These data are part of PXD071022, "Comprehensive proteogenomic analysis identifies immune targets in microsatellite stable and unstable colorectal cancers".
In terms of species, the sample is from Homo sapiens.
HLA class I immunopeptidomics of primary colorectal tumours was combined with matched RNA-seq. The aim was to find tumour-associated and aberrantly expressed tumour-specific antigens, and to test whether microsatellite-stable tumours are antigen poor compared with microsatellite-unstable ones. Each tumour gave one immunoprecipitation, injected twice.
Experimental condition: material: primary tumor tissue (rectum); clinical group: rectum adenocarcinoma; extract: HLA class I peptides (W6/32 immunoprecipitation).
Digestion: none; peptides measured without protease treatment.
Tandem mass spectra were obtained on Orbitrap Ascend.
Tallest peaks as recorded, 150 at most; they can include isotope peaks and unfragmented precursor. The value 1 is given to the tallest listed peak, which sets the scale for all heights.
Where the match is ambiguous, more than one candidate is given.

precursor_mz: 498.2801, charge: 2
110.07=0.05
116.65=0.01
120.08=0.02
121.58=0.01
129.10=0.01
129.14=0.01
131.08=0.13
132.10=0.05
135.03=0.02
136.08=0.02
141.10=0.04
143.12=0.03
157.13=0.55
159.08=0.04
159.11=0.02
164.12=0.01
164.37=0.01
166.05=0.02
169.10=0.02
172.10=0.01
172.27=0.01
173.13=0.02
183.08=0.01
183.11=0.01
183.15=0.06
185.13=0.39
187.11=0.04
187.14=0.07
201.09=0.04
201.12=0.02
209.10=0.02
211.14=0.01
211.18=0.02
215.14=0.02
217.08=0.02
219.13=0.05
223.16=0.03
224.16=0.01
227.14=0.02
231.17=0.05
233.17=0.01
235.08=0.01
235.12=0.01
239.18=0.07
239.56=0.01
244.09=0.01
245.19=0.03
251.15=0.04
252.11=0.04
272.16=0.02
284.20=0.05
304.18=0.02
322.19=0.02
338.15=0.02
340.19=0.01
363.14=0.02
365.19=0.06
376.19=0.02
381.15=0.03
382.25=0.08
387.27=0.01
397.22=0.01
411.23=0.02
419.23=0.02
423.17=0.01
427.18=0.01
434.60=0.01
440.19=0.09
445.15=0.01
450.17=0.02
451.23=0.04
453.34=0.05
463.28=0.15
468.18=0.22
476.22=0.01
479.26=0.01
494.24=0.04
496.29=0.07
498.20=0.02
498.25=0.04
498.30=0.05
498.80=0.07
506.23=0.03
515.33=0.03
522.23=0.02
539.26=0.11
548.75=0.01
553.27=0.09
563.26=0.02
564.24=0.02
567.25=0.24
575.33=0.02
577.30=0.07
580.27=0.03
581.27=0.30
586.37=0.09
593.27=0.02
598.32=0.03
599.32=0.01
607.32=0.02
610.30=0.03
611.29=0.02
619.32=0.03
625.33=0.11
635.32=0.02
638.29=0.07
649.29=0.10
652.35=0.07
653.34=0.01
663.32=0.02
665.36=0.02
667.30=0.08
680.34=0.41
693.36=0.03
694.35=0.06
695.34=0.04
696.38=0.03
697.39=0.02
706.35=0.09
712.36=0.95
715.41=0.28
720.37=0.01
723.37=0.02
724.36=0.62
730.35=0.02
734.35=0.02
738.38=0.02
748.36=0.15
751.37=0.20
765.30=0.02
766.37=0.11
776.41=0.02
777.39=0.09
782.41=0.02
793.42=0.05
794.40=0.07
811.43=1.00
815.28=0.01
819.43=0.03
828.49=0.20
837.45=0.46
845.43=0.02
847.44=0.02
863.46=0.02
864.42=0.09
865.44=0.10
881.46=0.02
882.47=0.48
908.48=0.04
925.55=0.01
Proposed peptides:
#1 LAVSENHIL: 0.99
Chemical formula: C44H74N12O14 | Monoisotopic mass: 994.5447 Da | Precursor mass error: +0.9 ppm | Matched intensity: 45% | Neutral mass: 994.546 Da | Residues whose order the peaks leave open: none
Fragment ions:
y7	811.43
y6	712.36
a2	157.13
y8	882.47
b2	185.13
internal SENH	468.18
b7	751.37
y5	625.33
y8-NH3	865.44
y3	382.25
y7-NH3	794.40
y4	496.29
y6-H2O	694.35
internal NHI	365.19
y1	132.10
b3	284.20
imm(H)	110.07
y7-H2O	793.42
internal HI	251.15
y6-NH3	695.34
internal NH	252.11
internal VS	187.11
internal ENHI	494.24
internal ENH	381.15
internal HI-CO	223.16
y2	245.19
b8-NH3	847.44
internal VS-H2O	169.10
y5-H2O	607.32
a7	723.37
b7-NH3	734.35
internal VS-CO	159.11
b7^2+	376.19
internal SE	217.08
internal ENH-H2O	363.14
y4-NH3	479.26
internal EN	244.09
y7-H2O^2+	397.22
internal HI-CO isotope	224.16